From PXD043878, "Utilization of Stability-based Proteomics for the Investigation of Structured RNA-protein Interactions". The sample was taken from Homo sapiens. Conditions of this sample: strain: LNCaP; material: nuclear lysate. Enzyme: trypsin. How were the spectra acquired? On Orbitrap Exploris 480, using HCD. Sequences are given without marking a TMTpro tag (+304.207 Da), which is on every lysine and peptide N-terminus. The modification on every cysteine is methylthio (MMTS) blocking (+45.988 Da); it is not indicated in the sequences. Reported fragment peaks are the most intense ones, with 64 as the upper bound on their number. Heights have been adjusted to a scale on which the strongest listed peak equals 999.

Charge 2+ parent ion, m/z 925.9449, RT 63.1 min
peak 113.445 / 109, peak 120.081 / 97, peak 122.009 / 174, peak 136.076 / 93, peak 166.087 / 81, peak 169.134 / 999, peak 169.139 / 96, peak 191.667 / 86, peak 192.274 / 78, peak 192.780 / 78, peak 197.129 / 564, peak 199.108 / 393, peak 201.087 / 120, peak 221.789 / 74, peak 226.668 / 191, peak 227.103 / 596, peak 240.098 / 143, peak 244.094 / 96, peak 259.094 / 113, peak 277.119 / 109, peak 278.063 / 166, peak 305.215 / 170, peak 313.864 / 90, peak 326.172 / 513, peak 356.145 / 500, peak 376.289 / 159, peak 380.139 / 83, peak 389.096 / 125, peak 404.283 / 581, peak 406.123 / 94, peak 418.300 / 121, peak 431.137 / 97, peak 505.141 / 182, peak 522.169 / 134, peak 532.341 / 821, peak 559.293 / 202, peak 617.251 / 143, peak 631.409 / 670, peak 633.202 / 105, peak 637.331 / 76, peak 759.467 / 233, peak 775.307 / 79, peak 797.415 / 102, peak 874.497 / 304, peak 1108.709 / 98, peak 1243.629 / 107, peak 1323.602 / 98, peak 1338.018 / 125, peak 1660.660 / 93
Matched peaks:
- b1, 404.28
- b2, 532.34
- b3, 631.41
- b4, 759.47
- b5, 874.50
- b9, 1323.60
- a1, 376.29
- internal-PVE, 326.17
- tag ion, 305.22
Rank 1: VQVQDNEGCPVEAL (75%)
Measured neutral mass: 1849.875 Da